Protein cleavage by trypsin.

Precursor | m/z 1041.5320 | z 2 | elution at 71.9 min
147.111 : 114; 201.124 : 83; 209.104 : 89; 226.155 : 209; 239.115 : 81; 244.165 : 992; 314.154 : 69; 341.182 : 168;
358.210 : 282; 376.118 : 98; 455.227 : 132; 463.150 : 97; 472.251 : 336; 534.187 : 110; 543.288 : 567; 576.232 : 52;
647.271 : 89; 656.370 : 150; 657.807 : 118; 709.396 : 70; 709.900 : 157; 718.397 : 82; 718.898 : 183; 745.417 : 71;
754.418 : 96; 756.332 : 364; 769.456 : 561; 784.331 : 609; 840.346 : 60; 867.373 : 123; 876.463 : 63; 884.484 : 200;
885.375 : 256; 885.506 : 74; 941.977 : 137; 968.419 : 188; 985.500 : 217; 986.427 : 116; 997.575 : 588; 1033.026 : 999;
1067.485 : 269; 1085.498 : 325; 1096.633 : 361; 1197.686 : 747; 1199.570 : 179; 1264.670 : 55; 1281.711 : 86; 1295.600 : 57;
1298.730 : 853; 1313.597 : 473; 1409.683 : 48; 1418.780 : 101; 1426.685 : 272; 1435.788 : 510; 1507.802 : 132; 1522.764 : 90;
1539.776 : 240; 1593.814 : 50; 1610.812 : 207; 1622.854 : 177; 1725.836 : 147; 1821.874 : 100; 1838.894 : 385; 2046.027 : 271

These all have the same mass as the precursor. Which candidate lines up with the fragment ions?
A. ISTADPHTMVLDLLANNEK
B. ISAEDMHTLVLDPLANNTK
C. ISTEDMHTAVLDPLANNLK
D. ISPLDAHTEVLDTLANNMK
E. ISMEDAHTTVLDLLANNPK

Answer: E

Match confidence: confident
Fragment annotation:
y1 147.111
b2 201.124
internal-AH 209.104
y2-H2O 226.155
internal-HT 239.115
y2 244.165
b3-H2O 314.154
y3-NH3 341.182
y3 358.210
internal-MED 376.118
y4-NH3 455.227
internal-SMED 463.150
y4 472.251
y5 543.288
b5 576.232
b6 647.271
y6 656.370
y13-H2O++ 709.396
y13++ 718.397
a7 756.332
y7 769.456
b7 784.331
b8-H2O 867.373
y8 884.484
b8 885.375
b9-H2O 968.419
b9 986.427
y9 997.575
precursor-NH3++ 1033.026
b10-H2O 1067.485
b10 1085.498
y10 1096.633
y11 1197.686
y12-NH3 1281.711
b12-H2O 1295.600
y12 1298.730
b12 1313.597
y13-NH3 1418.780
b13 1426.685
y13 1435.788
b14 1539.776
b15 1610.812
b17-NH3 1821.874
b17 1838.894